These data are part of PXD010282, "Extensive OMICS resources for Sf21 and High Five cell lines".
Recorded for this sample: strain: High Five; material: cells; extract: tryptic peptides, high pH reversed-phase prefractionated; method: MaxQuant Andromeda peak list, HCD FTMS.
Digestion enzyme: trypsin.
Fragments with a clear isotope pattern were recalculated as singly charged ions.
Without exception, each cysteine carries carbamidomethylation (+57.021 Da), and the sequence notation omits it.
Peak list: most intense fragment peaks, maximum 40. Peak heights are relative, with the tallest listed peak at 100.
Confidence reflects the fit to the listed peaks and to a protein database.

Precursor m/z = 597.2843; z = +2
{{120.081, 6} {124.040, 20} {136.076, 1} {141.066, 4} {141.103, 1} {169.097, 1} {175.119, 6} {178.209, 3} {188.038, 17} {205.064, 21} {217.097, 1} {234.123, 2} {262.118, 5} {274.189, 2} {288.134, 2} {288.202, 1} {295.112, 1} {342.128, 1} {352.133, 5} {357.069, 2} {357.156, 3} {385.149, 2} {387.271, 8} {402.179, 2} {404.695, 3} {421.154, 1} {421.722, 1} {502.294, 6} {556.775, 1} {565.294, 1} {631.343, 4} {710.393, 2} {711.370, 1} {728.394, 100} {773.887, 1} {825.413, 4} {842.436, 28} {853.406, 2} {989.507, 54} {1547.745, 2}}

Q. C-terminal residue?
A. Arginine (R).

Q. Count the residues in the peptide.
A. The peptide is 10 residues long.

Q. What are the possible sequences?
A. GM(+15.99)FNPEDLVR 0.99

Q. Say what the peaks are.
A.
* 175.12 = y1
* 274.19 = y2
* 387.27 = y3
* 502.29 = y4
* 631.34 = y5
* 728.39 = y6
* 842.44 = y7
* 421.72 = y7(2+)
* 989.51 = y8
* 205.06 = b2
* 352.13 = b3
* 711.37 = y6-NH3
* 825.41 = y7-NH3
* 141.07 = b2-CH4SO
* 288.13 = b3-CH4SO
* 402.18 = b4-CH4SO
* 234.12 = int(FN-CO)
* 262.12 = int(FN)
* 295.11 = int(M(+15.99)F)
* 342.13 = int(PED)
* 120.08 = Imm-F